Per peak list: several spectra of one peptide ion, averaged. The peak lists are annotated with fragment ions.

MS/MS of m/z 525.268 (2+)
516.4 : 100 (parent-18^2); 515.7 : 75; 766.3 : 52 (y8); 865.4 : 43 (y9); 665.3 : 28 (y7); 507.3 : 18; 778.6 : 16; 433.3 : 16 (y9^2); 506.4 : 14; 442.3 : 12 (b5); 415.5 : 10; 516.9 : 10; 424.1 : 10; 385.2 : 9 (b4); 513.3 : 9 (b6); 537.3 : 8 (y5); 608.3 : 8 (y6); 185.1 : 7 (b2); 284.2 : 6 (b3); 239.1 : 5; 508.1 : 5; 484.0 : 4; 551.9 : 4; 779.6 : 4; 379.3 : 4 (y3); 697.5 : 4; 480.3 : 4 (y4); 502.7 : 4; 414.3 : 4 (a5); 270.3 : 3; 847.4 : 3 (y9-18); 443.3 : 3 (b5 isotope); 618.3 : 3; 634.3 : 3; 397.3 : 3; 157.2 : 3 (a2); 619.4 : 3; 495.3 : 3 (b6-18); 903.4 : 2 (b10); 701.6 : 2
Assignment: ALVTGAGTCEK
Reliability: almost certain, 99%
PTMs: none; Formula: C43H76N12O16S; Explained intensity: 62%; Bonds covered: 8 of 10; Source protein: Insulin-like growth factor-binding protein 2 (Igfbp2, P12843); Protein positions: 107-117; Species: Rattus norvegicus; Order not shown by the fragments: A1-L2, C9-E10

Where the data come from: Species of origin: Rattus norvegicus. Fragmentation type: CID. Fragments were measured at unit resolution, so match them within 0.5 m/z.